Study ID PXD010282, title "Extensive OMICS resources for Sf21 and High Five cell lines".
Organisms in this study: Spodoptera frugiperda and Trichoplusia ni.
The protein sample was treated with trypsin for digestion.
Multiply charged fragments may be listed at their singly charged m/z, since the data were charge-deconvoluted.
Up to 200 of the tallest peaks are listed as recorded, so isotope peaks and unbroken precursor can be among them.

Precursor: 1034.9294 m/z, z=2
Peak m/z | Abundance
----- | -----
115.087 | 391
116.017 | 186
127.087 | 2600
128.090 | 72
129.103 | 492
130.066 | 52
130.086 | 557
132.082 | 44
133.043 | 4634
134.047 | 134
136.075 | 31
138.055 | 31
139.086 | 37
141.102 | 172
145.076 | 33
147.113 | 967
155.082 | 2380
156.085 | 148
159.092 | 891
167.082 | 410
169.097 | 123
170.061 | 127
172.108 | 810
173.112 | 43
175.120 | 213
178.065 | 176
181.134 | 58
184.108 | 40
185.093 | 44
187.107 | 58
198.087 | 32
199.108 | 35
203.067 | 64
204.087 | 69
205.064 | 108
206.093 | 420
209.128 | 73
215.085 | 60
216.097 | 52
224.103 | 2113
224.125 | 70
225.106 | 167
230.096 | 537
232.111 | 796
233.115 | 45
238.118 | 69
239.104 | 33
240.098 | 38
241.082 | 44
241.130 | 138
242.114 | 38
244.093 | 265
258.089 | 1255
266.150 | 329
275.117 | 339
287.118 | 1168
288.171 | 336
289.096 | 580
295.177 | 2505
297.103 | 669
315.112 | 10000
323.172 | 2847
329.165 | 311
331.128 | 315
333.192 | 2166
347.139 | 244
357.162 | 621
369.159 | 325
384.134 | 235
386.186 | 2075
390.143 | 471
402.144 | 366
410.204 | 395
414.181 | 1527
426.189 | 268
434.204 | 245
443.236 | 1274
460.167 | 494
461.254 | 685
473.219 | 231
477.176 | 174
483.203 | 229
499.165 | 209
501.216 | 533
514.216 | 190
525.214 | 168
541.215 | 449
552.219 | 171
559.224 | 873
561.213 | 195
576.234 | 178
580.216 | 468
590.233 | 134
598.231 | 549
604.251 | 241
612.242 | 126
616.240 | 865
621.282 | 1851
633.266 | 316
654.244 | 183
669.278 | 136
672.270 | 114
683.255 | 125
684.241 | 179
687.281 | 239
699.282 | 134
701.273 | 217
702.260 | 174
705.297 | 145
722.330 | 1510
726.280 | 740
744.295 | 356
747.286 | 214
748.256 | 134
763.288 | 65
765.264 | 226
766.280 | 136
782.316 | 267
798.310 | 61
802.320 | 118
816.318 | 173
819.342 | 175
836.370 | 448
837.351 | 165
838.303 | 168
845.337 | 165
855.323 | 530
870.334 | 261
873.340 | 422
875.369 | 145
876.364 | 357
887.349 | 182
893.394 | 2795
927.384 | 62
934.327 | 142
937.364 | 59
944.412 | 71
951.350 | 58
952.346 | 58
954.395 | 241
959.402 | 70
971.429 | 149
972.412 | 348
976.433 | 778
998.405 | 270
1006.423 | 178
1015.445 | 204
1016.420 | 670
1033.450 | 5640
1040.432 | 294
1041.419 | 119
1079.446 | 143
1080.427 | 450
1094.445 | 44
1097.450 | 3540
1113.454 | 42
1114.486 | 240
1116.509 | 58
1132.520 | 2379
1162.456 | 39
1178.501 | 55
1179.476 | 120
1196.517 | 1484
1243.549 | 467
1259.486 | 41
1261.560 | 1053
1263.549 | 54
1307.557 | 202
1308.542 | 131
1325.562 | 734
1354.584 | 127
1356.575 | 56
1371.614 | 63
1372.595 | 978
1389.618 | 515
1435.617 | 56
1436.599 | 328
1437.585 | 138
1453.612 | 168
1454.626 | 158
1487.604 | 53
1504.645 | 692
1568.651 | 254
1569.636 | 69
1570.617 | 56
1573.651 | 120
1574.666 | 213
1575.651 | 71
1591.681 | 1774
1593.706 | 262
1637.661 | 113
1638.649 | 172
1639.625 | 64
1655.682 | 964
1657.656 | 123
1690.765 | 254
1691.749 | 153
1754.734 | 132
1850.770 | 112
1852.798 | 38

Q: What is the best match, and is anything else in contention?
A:
  GPC(cam)VSDQEVGM(ox)GNTC(cam)QWK (confidence 99%)

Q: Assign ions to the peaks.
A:
147.113 y1
333.192 y2
461.254 y3
621.282 y4
722.330 y5
836.370 y6
893.394 y7
1040.432 y8
1097.450 y9
1196.517 y10
1325.562 y11
1453.612 y12
1568.651 y13
1655.682 y14
1754.734 y15
1006.423 y17++
155.082 b2
315.112 b3
414.181 b4
501.216 b5
616.240 b6
744.295 b7
873.340 b8
972.412 b9
129.103 y1-H2O
130.086 y1-NH3
604.251 y4-NH3
705.297 y5-NH3
819.342 y6-NH3
876.364 y7-NH3
976.433 y8-CH4SO
1033.450 y9-CH4SO
1079.446 y9-H2O
1080.427 y9-NH3
1132.520 y10-CH4SO
1178.501 y10-H2O
1261.560 y11-CH4SO
1307.557 y11-H2O
1308.542 y11-NH3
1389.618 y12-CH4SO
1435.617 y12-H2O
1436.599 y12-NH3
1504.645 y13-CH4SO
1591.681 y14-CH4SO
1637.661 y14-H2O
1638.649 y14-NH3
1850.770 y16-CH4SO
297.103 b3-H2O
483.203 b5-H2O
598.231 b6-H2O
855.323 b8-H2O
954.395 b9-H2O
127.087 a2
287.118 a3
386.186 a4
473.219 a5
944.412 a9
169.097 VS-H2O internal
187.107 VS internal
198.087 NT-H2O internal
203.067 SD internal
205.064 GM(ox) internal
216.097 NT internal
230.096 PC(cam)-CO internal
244.093 DQ internal
258.089 PC(cam) internal
289.096 C(cam)Q internal
331.128 SDQ internal
347.139 C(cam)VS internal
357.162 PC(cam)V internal
390.143 TC(cam)Q internal
460.167 SDQE internal
687.281 PC(cam)VSDQ internal
133.043 immonium C(cam)
159.092 immonium W
128.090 a2 iso1
134.047 immonium C(cam) iso1
156.085 b2 iso1
1454.626 y12 iso1